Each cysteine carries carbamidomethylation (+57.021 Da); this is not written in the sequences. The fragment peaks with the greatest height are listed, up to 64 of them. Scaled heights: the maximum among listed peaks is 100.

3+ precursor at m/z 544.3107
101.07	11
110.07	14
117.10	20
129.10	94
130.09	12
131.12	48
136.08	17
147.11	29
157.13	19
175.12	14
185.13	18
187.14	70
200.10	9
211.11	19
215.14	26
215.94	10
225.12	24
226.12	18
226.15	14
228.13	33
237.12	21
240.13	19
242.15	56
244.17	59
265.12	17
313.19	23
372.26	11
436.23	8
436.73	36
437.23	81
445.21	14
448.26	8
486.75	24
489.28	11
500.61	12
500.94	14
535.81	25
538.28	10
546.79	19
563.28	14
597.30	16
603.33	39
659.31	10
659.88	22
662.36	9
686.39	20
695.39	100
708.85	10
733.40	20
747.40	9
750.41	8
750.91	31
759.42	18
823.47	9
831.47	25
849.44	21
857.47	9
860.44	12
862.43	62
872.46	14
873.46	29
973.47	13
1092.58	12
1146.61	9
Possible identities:
  IQALLDKYNAEKPK, 99%
Theoretical neutral mass: 1629.9090 Da | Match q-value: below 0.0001 | Source protein: Catalase (Cat, P24270) | Protein positions: 493-506 | Protein's organism: Mus musculus
Interpreted peaks: y1 = 147.11, y2 = 244.17, y3 = 372.26, y6 = 686.39, y7 = 849.44, y8++ = 489.28, y9 = 1092.58, y9++ = 546.79, y10++ = 603.33, y12++ = 695.39, y13++ = 759.42, b2 = 242.15, b3 = 313.19, y1-H2O = 129.10, y1-NH3 = 130.09, y2-H2O = 226.15, y13-H2O++ = 750.41, y13-NH3++ = 750.91, b2-NH3 = 225.12, imm(Q) = 101.07, imm(Y) = 136.08
Probable second peptide in the scan: VQEAVDAMVK, 2+, precursor 545.29. Ions: b2 = 228.13, y4 = 448.26, y5 = 563.28, y6 = 662.36, y7 = 733.40, y8 = 862.43

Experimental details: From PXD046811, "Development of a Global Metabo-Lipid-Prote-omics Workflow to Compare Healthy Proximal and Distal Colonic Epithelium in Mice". Derived from Mus musculus. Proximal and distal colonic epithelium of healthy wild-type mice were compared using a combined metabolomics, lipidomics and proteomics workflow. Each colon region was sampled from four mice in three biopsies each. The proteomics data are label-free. The sample: genotype: wild type; health: healthy. Protein cleavage by trypsin. The peptide ions were fragmented by HCD; the mass spectrometer was Q Exactive HF-X.